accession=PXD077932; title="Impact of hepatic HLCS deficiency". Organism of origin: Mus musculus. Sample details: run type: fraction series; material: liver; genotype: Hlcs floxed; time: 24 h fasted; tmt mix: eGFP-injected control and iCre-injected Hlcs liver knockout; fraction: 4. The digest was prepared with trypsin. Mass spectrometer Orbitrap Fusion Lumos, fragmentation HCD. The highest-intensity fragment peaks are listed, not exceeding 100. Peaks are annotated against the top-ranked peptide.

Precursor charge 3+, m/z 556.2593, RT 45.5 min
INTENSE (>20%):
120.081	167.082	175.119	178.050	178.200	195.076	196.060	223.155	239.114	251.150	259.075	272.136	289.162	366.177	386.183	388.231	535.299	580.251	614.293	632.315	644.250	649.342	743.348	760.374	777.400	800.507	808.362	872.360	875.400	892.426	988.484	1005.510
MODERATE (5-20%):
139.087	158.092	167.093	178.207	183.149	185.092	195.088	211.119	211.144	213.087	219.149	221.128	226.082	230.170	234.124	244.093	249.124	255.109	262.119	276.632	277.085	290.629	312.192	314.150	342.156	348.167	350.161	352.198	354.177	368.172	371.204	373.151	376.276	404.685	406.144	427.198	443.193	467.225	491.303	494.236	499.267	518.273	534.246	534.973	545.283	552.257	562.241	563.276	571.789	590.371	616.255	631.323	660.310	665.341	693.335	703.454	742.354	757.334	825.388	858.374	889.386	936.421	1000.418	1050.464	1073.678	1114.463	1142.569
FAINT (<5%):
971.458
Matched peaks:
mz,ion
120.081,imm. F
158.092,y1-NH3
175.119,y1
211.119,int. TH-CO
213.087,b2-CH4SO
221.128,int. FT-CO
223.155,int. HL-CO
234.124,int. NF-CO
239.114,int. TH
244.093,int. DQ
249.124,int. FT
251.150,int. HL
259.075,b2-H2O
262.119,int. NF
272.136,y2-NH3
277.085,b2
289.162,y2
352.198,int. THL
366.177,int. HLD
368.172,int. FTH-H2O
371.204,y3-NH3
386.183,int. FTH
388.231,y3
406.144,b3-H2O
467.225,int. THLD
494.236,int. HLDQ
499.267,int. FTHL
518.273,y4-NH3
535.299,y4
563.276,y9-NH3^2+
571.789,y9^2+
632.315,y5-NH3
644.250,b5-H2O
649.342,y5
757.334,b6-H2O
760.374,y6-NH3
777.400,y6
872.360,b7-H2O
875.400,y7-NH3
892.426,y7
988.484,y8-NH3
1000.418,b8-H2O
1005.510,y8
1114.463,b9-H2O
1142.569,y9
Top candidate: EM[Oxidation]FTHLDQNFVNR
Assignment confidence: high, 99%
Also possible: none found
Formula: C72H107N21O23S
Precursor mass error: -0.5 ppm
Share of listed intensity explained: 62%
Bonds covered: 10 of 12
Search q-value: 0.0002
Protein's organism: Mus musculus
Order not shown by the fragments: E1-M2, F3-T4